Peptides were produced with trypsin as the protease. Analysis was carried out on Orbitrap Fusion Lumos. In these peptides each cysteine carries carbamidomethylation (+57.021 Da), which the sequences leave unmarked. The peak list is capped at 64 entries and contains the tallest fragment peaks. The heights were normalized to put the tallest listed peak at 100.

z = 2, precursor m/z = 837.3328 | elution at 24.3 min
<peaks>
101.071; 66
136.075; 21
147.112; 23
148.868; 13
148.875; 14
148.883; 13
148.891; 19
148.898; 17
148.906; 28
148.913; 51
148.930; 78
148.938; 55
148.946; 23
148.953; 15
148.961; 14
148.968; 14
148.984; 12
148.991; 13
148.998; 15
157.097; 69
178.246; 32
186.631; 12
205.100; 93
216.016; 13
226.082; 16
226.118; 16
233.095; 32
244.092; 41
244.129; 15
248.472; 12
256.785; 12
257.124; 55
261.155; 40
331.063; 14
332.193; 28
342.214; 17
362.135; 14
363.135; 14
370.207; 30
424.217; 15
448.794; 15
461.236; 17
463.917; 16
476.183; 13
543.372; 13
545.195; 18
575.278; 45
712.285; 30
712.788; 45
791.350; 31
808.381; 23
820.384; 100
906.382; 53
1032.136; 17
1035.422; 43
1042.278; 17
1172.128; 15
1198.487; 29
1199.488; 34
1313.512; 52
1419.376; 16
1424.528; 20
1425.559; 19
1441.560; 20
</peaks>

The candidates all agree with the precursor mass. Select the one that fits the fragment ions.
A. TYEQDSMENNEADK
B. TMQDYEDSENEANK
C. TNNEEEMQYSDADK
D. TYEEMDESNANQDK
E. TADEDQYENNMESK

Select B (TMQDYEDSENEANK). Per candidate, the matched b and y ions number 1 for A, 13 for B, 1 for C, 2 for D and 1 for E.

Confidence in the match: near certain, 99%
Ions assigned:
a2 205.10
immonium Q 101.07
y8 906.38
y11 1313.51
y5 575.28
y12-H2O++ isotope 712.79
y9 1035.42
y2 261.16
y10 isotope 1199.49
b2 233.10
y7 791.35
y12-H2O++ 712.29
y10 1198.49
y3 332.19
y1 147.11
immonium Y 136.08
y12 1441.56
y4 461.24
y2-NH3 244.13
b4 476.18